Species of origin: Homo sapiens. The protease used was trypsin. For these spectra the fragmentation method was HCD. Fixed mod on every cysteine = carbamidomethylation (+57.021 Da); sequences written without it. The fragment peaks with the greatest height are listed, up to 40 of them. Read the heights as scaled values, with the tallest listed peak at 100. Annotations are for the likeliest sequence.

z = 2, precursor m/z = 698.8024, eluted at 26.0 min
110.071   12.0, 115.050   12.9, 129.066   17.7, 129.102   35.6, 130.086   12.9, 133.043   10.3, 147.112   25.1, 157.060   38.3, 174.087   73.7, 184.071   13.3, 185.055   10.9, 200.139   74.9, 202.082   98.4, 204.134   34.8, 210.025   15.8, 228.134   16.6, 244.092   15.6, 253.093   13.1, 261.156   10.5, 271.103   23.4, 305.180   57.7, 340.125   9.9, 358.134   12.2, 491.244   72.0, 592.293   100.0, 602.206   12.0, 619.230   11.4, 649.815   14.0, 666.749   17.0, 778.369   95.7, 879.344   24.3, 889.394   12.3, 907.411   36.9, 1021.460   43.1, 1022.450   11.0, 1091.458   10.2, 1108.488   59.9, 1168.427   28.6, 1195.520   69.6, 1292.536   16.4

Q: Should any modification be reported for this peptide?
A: Modifications to report: none.

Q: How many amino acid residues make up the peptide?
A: 13 residues long.

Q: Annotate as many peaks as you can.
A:
y1 +K	147.112
y2 +G	204.134
y3 +T	305.180
y5 +GE	491.244
y6 +T	592.293
y7 +W	778.369
y8 +E	907.411
y9 +N	1021.460
y10 +S	1108.488
y11 +S	1195.520
b2 +NS	202.082
b6	619.230
y1-18	129.102
y1-17	130.086
y8-18	889.394
y10-17	1091.458
b2-18	184.071
b2-17	185.055
b3-18	271.103
b4-18	358.134
b6-17	602.206
a2	174.087
int NE	244.092

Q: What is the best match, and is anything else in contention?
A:
1. NSSSNEWTGETGK	almost certain

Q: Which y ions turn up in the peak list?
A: y1, y2, y3, y5, y6, y7, y8, y9, y10 and y11.